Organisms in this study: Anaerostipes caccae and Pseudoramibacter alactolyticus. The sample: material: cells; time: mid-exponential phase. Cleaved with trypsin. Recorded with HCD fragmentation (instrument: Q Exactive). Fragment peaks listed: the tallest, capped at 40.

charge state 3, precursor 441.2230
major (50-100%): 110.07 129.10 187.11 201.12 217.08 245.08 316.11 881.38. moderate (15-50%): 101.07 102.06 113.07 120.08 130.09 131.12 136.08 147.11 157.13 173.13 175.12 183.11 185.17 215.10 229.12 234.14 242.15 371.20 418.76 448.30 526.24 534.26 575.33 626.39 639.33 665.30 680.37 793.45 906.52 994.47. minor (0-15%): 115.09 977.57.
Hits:
1. LDVLSEMYHSK (prob. 99%)
Mods: none | Elemental formula: C58H92N14O19S | Monoisotopic mass: 1320.6384 Da | Cleavages seen: 8 of 10 | Protein match: Ribosome-binding ATPase YchF (ychF, B0M8Y9) | Species: Anaerostipes caccae | Order not shown by the fragments: L1-D2, S5-E6
What each peak is: Imm-E = 102.06, Imm-H = 110.07, y1-H2O = 129.10, y1-NH3 = 130.09, Imm-Y = 136.08, y1 = 147.11, a2 = 201.12, b2 = 229.12, y2 = 234.14, y3 = 371.20, y4 = 534.26, b6-H2O = 639.33, y5 = 665.30, y7 = 881.38, y8 = 994.47